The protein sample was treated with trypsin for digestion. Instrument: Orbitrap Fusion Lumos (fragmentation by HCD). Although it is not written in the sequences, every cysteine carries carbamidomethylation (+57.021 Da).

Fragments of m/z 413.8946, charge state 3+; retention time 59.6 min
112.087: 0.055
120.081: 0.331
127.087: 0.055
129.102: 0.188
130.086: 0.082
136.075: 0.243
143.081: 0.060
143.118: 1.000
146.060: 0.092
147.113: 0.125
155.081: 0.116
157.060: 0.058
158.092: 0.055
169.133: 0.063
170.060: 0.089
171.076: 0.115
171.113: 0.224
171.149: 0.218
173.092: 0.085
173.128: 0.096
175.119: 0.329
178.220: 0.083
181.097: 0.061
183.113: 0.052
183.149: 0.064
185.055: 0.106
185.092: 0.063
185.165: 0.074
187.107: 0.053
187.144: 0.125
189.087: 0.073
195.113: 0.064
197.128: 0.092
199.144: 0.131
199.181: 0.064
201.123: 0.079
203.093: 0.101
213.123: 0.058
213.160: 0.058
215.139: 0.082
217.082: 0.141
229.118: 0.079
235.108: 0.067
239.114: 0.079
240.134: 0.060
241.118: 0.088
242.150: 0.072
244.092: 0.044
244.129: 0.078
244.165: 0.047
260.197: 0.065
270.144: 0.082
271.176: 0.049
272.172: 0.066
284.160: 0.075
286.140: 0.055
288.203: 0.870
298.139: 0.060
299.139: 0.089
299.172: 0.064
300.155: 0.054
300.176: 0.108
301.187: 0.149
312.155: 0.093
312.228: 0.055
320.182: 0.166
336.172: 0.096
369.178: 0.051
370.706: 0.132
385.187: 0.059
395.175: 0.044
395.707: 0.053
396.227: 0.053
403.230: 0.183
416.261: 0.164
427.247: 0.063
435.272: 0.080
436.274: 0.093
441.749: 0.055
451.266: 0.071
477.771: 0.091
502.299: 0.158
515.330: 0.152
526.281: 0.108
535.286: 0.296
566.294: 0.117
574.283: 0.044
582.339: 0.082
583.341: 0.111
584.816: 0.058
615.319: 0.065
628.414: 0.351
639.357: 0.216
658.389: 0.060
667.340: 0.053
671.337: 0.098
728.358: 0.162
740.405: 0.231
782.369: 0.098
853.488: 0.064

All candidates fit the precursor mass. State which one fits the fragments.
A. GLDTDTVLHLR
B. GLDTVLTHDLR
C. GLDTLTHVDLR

C
Matches among the b and y ions: 8 for A, 9 for B and 14 for C.

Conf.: high, 99%
Fragment annotation:
112.087,R-NH3 immonium
143.118,a2
158.092,y1-NH3
171.113,b2
175.119,y1
271.176,y2-NH3
286.140,b3
288.203,y2
320.182,y5^2+
369.178,b4-H2O
370.706,y6^2+
403.230,y3
427.247,y7^2+
451.266,int LTHV
477.771,y8^2+
502.299,y4
526.281,y9-H2O^2+
535.286,y9^2+
639.357,y5
740.405,y6
853.488,y7